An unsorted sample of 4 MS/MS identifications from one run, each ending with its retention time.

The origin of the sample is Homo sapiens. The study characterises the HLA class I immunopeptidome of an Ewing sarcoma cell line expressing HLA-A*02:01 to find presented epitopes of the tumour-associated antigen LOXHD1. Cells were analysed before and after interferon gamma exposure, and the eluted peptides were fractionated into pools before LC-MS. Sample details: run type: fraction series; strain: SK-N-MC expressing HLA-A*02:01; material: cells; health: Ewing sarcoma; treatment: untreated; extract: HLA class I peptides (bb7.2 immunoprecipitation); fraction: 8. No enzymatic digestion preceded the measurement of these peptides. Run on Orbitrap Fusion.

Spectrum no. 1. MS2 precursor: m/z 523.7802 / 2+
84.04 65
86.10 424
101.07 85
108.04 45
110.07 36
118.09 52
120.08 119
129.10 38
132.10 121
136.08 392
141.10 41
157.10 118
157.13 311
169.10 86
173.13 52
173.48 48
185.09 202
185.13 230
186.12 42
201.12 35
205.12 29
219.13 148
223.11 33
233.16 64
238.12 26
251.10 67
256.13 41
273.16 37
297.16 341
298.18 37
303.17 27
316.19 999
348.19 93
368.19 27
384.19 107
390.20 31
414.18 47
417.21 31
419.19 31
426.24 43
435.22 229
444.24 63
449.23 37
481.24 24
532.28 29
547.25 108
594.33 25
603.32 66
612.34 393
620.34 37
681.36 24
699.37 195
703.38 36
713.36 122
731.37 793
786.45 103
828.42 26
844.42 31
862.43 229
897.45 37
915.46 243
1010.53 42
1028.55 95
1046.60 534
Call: ALYSPAQPSL, 99%
Peaks accounted for:
- imm. Q-17, 84.04
- imm. L/I, 86.10
- imm. Q, 101.07
- y1, 132.10
- imm. Y, 136.08
- internal PA-28, 141.10
- internal SP-28, 157.10
- a2, 157.13
- internal PA, 169.10
- internal SP, 185.09
- b2, 185.13
- y2-18, 201.12
- y2, 219.13
- internal YS-28, 223.11
- internal SPA-18, 238.12
- internal YS, 251.10
- internal SPA, 256.13
- internal PAQ, 297.16
- y3-18, 298.18
- y3, 316.19
- b3, 348.19
- internal SPAQ, 384.19
- b4-18, 417.21
- internal YSPA, 419.19
- y4-18, 426.24
- b4, 435.22
- y4, 444.24
- internal PAQPS, 481.24
- b5, 532.28
- y6-18, 594.33
- b6, 603.32
- y6, 612.34
- y7-18, 681.36
- y7, 699.37
- a7, 703.38
- b7-18, 713.36
- b7, 731.37
- b8, 828.42
- y8-18, 844.42
- y8, 862.43
- b9-18, 897.45
- b9, 915.46
Elution time: 68.9 minutes

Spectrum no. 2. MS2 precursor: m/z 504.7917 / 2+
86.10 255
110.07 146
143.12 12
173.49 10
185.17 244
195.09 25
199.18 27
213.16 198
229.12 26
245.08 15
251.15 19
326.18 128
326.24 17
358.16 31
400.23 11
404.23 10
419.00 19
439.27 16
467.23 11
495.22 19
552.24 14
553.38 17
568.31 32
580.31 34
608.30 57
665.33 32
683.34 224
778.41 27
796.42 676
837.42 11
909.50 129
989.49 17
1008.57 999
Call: VLIDELHGL, 99%
Peaks accounted for:
- imm. L/I, 86.10
- imm. H, 110.07
- a2, 185.17
- internal HG, 195.09
- b2, 213.16
- internal ID, 229.12
- internal DE, 245.08
- internal LH, 251.15
- y3, 326.18
- b3, 326.24
- internal IDE, 358.16
- y4, 439.27
- internal DELH, 495.22
- y5, 568.31
- y6-18, 665.33
- y6, 683.34
- y7-18, 778.41
- y7, 796.42
- y8, 909.50
- precursor, 1008.57
Elution time: 77.3 minutes

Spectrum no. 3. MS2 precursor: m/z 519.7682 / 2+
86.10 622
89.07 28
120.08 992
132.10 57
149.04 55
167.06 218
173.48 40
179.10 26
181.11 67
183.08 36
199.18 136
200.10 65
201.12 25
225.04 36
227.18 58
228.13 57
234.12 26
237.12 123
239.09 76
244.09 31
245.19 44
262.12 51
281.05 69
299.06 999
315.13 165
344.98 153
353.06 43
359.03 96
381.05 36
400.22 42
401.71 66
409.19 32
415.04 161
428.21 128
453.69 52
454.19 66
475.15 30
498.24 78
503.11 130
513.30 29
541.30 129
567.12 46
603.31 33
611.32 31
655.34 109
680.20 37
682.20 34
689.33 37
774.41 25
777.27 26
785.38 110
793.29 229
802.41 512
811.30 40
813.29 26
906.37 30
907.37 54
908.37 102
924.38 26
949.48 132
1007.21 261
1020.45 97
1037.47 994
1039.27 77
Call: AQDIINFFA, 99%
Peaks accounted for:
- imm. L/I, 86.10
- imm. F, 120.08
- b2-17, 183.08
- b2, 200.10
- y2, 237.12
- b3, 315.13
- a4, 400.22
- internal NFF, 409.19
- b4, 428.21
- y4, 498.24
- a5, 513.30
- b5, 541.30
- y5, 611.32
- b6, 655.34
- a7, 774.41
- b7-17, 785.38
- b7, 802.41
- b8, 949.48
Elution time: 104.5 minutes

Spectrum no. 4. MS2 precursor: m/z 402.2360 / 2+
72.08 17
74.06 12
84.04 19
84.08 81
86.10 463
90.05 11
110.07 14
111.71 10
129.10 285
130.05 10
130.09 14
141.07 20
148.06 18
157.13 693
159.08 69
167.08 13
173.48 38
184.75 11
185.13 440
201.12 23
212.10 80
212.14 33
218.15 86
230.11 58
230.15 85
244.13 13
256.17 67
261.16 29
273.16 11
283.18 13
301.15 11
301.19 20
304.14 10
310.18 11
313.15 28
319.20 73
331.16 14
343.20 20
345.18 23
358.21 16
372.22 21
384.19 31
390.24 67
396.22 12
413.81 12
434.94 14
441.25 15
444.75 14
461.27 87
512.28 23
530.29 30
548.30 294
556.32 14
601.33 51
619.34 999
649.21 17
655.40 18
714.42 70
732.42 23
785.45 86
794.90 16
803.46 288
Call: ALASAATKA, 99%
Peaks accounted for:
- imm. T, 74.06
- imm. K-17, 84.08
- imm. L/I, 86.10
- y1, 90.05
- internal AS-18, 141.07
- a2, 157.13
- internal AS, 159.08
- b2, 185.13
- y2-17, 201.12
- internal ASA-18, 212.10
- internal TK-18, 212.14
- y2, 218.15
- internal ASA, 230.11
- internal TK, 230.15
- internal AAT, 244.13
- b3, 256.17
- internal ASAA, 301.15
- y3-18, 301.19
- y7^2, 310.18
- y3, 319.20
- internal SAAT, 331.16
- b4, 343.20
- y4-18, 372.22
- y4, 390.24
- b5-18, 396.22
- y5, 461.27
- y6-18, 530.29
- y6, 548.30
- y7-18, 601.33
- y7, 619.34
- b8, 714.42
- y8, 732.42
- precursor, 803.46
Elution time: 23.2 minutes